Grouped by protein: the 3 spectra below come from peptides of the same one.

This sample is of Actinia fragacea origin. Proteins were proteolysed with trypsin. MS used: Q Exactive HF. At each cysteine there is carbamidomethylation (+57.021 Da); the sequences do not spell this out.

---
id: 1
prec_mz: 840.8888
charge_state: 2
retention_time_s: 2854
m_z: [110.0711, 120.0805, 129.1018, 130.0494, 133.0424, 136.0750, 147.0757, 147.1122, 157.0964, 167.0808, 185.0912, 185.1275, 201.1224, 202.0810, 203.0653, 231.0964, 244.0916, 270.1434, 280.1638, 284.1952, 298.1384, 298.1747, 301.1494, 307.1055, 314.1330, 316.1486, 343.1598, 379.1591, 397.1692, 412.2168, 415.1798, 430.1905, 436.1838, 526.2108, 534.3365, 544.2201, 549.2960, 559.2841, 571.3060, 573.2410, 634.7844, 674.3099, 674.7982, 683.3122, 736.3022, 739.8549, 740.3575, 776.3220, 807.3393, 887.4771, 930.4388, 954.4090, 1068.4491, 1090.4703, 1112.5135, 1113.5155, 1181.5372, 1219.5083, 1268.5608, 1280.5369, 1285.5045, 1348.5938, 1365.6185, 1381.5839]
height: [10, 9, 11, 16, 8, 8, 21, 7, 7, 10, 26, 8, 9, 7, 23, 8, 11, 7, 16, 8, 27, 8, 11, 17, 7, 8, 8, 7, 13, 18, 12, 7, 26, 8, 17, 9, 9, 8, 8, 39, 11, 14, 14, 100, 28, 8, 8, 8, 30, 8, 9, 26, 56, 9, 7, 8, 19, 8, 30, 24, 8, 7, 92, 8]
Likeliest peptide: DSLPSLNFAYHCEK (99%)
Fragment assignments:
147.1122	y1
436.1838	y3
573.2410	y4
736.3022	y5
807.3393	y6
954.4090	y7
1068.4491	y8
1181.5372	y9
1268.5608	y10
634.7844	y10 2+
1365.6185	y11
683.3122	y11 2+
739.8549	y12 2+
203.0653	b2
316.1486	b3
129.1018	y1-H2O
526.2108	y8-NH3 2+
1348.5938	y11-NH3
674.3099	y11-H2O 2+
674.7982	y11-NH3 2+
298.1384	b3-H2O
157.0964	internal-PS-CO
167.0808	internal-PS-H2O
185.0912	internal-PS
201.1224	internal-SL
280.1638	internal-SLP-H2O
298.1747	internal-SLP
412.2168	internal-PSLN
559.2841	internal-PSLNF
110.0711	H immonium
120.0805	F immonium
133.0424	C(cam) immonium
136.0750	Y immonium
740.3575	y12 2+ M+1

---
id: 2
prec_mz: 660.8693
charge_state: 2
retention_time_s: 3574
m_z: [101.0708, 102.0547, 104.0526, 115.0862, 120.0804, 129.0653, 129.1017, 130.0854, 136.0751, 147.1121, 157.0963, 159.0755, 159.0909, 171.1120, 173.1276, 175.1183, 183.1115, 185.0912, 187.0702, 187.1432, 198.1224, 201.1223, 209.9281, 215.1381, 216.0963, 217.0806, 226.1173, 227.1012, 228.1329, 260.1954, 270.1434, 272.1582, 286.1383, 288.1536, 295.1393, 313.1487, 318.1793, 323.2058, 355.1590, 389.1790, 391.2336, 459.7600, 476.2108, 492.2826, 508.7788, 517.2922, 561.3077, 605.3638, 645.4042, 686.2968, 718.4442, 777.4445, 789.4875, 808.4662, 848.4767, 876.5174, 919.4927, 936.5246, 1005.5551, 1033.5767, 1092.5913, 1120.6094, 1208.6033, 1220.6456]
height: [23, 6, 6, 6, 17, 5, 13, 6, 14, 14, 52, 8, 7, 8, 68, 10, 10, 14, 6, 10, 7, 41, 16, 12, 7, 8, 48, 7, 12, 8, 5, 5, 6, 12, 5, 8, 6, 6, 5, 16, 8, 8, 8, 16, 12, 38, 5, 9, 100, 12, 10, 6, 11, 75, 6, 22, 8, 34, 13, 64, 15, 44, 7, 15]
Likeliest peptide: SISPQYPFLLR (99%)
Fragment assignments:
175.1183	y1
645.4042	y5
323.2058	y5 2+
808.4662	y6
936.5246	y7
1033.5767	y8
517.2922	y8 2+
1120.6094	y9
201.1223	b2
288.1536	b3
919.4927	y7-NH3
508.7788	y8-NH3 2+
183.1115	b2-H2O
270.1434	b3-H2O
173.1276	a2
157.0963	internal-SP-CO
185.0912	internal-SP
198.1224	internal-PQ-CO
226.1173	internal-PQ
295.1393	internal-SPQ-H2O
313.1487	internal-SPQ
389.1790	internal-PQY
476.2108	internal-SPQY
101.0708	Q immonium
120.0804	F immonium
136.0751	Y immonium

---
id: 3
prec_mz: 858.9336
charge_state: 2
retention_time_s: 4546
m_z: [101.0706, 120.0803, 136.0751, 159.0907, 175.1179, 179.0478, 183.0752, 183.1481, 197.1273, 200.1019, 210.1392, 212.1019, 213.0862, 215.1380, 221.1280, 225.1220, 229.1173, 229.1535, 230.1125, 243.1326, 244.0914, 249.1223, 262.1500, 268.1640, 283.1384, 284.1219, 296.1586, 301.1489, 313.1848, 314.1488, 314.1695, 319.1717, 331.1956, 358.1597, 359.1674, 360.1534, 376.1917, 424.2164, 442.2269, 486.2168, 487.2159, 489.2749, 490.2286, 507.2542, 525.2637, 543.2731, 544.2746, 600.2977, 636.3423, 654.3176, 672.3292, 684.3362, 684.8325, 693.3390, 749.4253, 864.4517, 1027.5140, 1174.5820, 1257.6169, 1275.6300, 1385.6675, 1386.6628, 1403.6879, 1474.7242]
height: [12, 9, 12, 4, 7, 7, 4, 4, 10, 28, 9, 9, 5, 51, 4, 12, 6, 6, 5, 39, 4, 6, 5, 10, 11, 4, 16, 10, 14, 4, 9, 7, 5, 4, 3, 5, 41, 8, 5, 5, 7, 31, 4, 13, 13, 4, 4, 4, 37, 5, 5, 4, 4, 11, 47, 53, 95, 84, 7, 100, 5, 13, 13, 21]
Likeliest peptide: ELAQTFYDLFLGGSR (99%)
Fragment assignments:
175.1179	y1
262.1500	y2
319.1717	y3
376.1917	y4
489.2749	y5
636.3423	y6
749.4253	y7
864.4517	y8
1027.5140	y9
1174.5820	y10
1275.6300	y11
1403.6879	y12
1474.7242	y13
243.1326	b2
314.1695	b3
442.2269	b4
543.2731	b5
359.1674	y4-NH3
1257.6169	y11-H2O
1385.6675	y12-H2O
1386.6628	y12-NH3
693.3390	y12-H2O 2+
225.1220	b2-H2O
296.1586	b3-H2O
424.2164	b4-H2O
525.2637	b5-H2O
672.3292	b6-H2O
215.1380	a2
200.1019	internal-AQ
212.1019	internal-QT-H2O
221.1280	internal-TF-CO
229.1173	internal-DL
230.1125	internal-QT
249.1223	internal-TF
283.1384	internal-AQT-H2O
301.1489	internal-AQT
313.1848	internal-LAQ
101.0706	Q immonium
120.0803	F immonium
136.0751	Y immonium

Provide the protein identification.
chitinase (LOC116307000, A0A6P8J0J2, Actinia tenebrosa).

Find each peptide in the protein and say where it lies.
DSLPSLNFAYHCEK (78-91), SISPQYPFLLR (92-102), ELAQTFYDLFLGGSR (141-155).

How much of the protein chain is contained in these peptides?
Sequence coverage is 9% (40 of 430 residues).